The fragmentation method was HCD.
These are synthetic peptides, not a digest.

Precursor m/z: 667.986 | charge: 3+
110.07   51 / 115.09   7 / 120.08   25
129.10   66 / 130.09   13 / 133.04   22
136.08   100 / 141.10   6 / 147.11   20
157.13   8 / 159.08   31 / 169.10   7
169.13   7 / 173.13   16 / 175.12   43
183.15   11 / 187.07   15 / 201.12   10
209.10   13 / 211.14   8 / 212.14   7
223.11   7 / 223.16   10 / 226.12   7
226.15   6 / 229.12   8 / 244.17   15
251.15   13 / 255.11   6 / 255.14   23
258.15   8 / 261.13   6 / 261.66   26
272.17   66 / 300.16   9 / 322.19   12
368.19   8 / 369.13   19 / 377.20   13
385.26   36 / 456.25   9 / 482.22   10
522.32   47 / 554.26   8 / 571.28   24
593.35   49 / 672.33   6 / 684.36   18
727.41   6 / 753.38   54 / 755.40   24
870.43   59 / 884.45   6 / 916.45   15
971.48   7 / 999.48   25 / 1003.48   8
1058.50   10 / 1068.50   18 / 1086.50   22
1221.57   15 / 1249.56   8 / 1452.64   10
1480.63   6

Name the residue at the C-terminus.
Arginine, written R.

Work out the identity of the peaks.
110.07: immonium H
133.04: immonium C(cam)
136.08: immonium Y
159.08: a2
175.12: y1
183.15: LP-CO internal
187.07: b2
201.12: LD-CO internal
209.10: AH internal
211.14: LP internal
223.16: HL-CO internal
229.12: LD internal
251.15: HL internal
255.14: y2-NH3
261.66: y4^2
272.17: y2
300.16: b3
322.19: AHL internal
369.13: C[Carbamidomethyl]AH internal
377.20: y6^2
385.26: y3
456.25: ALDR internal
482.22: C[Carbamidomethyl]AHL internal
522.32: y4
554.26: b5-NH3
571.28: b5
593.35: y5
684.36: b6
727.41: a7
753.38: y6
755.40: b7
870.43: b8
916.45: y7
971.48: a9
999.48: b9
1003.48: y8
1068.50: b10-H2O
1086.50: b10
1221.57: a11
1249.56: b11
1452.64: a13
1480.63: b13

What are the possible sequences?
1. DALDRIADESYC[Carbamidomethyl]AHLPR - 99%

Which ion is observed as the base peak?
The identity of the m/z 136.08 peak is immonium Y: the immonium ion of tyrosine.

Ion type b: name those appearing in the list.
b2, b3, b5, b6, b7, b8, b9, b10, b11 and b13.